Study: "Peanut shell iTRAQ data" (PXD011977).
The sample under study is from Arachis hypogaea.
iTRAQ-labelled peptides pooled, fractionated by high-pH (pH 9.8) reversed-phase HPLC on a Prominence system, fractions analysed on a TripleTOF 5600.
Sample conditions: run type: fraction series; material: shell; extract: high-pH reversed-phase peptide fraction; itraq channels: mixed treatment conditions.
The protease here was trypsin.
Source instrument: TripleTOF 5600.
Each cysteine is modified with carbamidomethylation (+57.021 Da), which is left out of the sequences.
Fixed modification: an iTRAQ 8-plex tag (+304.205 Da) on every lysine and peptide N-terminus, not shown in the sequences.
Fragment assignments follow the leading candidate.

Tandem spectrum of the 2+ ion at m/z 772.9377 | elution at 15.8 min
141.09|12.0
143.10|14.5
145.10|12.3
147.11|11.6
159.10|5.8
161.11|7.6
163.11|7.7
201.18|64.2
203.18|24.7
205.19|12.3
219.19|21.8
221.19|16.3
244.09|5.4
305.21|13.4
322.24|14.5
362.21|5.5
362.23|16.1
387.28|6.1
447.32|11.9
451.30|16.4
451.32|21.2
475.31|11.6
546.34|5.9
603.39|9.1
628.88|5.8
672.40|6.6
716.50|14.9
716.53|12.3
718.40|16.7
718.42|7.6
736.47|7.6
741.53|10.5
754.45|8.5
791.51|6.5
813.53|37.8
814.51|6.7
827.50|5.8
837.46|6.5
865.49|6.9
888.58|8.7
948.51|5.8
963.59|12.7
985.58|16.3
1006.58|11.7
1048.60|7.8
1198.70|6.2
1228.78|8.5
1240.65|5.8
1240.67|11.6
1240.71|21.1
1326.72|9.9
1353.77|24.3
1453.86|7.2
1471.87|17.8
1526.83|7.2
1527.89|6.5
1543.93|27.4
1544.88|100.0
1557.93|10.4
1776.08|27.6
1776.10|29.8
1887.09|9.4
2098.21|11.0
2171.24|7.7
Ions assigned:
y1 451.32
y4 827.50
b1 362.23
b2 475.31
b3 603.39
b4 718.40
b5 865.49
b6-H2O 948.51
a2 447.32
whole tag 305.21
Potential peptides:
1. GLQDFTQK (good, 90%)
PTMs: only the fixed ones
Molecular formula: C55[13C]14H113N17[15N]2O20
Theoretical neutral mass: 1543.8820 Da
Mass error: -13.7 ppm
Explained intensity: 13%
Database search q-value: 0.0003
Protein: ATP synthase subunit delta', mitochondrial (DS421_19g648360, A0A6B9V6H6)
Position in protein: 164-171
Organism: Arachis hypogaea
Precursor neutral mass: 1543.861 Da